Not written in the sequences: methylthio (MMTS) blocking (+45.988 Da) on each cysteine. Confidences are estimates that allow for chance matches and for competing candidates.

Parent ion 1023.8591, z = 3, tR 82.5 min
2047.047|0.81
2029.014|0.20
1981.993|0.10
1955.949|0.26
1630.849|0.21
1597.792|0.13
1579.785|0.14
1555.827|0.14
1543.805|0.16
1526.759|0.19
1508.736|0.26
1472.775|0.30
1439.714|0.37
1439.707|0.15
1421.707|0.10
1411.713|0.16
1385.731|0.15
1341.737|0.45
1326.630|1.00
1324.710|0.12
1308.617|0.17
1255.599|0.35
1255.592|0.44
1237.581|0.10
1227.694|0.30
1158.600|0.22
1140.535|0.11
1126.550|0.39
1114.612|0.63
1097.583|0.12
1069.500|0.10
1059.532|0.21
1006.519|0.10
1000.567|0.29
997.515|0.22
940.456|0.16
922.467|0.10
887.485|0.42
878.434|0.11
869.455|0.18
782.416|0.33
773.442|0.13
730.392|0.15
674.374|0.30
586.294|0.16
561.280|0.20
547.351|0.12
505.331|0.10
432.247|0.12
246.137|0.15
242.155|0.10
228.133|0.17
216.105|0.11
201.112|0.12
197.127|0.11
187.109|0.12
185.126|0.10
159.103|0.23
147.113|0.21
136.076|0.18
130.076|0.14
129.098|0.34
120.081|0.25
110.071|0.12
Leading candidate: SVQDRPVSQEEALSAMNLNLNVLEDAVK
Match probability: 0.99
Modified residues: none | Formula: C129H217N37O47S | Intensity explained: 62% | Bonds covered: 20 of 27 | Peptide ends: one end was not made by the enzyme | Stretches of unproven order: S1-V2, Q3-R5, P6-V7, L23-E24, D25-V27
What each peak is: {"147.113": "y1+", "187.109": "b2+", "197.127": "int. PV", "228.133": "int. VQ", "432.247": "y4+", "586.294": "b5+", "674.374": "y6+", "773.442": "y7+", "782.416": "b7+", "869.455": "b8+", "887.485": "y8+", "997.515": "b9+", "1000.567": "y9+", "1097.583": "y10-NH3+", "1114.612": "y10+", "1126.550": "b10+", "1227.694": "y11+", "1237.581": "b11-H2O+", "1255.592": "b11+", "1308.617": "b12-H2O+", "1324.710": "y12-NH3+", "1326.630": "b12+", "1341.737": "y12+", "1411.713": "a13+", "1421.707": "b13-H2O+", "1439.714": "b13+", "1472.775": "y13+", "1508.736": "b14-H2O+", "1526.759": "b14+", "1543.805": "y14+", "1579.785": "b15-H2O+", "1597.792": "b15+", "1630.849": "y15+", "1955.949": "b18+"}

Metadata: Sample organism: Acipenser baerii. Proteomic characterisation of seminal plasma from mature male Siberian sturgeon after hormone-induced spermiation, combining gel-free LC-MS/MS with 2DE and blue native/SDS-PAGE. There are no experimental groups; six males were sampled and each sample was acquired over several MS1 scan ranges. Sample conditions: material: seminal plasma; treatment: LH-RH injection. Cleaved with trypsin. Acquisition was done on Orbitrap Exploris 480.